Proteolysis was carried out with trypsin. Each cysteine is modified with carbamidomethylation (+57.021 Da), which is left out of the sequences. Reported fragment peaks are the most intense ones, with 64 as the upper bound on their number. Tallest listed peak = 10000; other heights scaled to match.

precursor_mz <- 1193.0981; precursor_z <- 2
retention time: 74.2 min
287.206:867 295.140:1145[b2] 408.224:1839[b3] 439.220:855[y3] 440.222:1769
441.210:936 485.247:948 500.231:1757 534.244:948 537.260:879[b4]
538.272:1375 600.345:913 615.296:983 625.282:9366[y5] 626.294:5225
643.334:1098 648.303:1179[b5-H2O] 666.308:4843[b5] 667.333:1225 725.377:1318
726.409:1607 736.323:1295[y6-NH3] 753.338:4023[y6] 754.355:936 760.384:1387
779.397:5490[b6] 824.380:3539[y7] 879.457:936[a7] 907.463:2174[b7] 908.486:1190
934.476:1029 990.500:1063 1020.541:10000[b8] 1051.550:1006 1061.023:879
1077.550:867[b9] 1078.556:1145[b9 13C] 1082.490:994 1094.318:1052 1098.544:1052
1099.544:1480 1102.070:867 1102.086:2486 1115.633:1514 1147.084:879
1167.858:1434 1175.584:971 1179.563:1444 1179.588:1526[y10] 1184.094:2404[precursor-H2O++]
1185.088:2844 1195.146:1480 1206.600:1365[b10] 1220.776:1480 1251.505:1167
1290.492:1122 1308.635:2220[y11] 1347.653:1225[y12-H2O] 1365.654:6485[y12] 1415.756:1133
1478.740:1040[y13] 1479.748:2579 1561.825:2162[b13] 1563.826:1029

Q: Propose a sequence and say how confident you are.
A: FFLEEIQLGEELLAQGEYEK - 99%

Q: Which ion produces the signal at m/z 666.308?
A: That's b5 at m/z 666.308, in other words the first 5 residues (FFLEE), charge 1+.

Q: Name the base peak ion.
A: The peak at m/z 1020.541 comes from b8, that is, the first 8 residues (FFLEEIQL), charge 1+.

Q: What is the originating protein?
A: Mitochondrial import receptor subunit TOM20 homolog (TOMM20, Q15388), residues 69 to 88.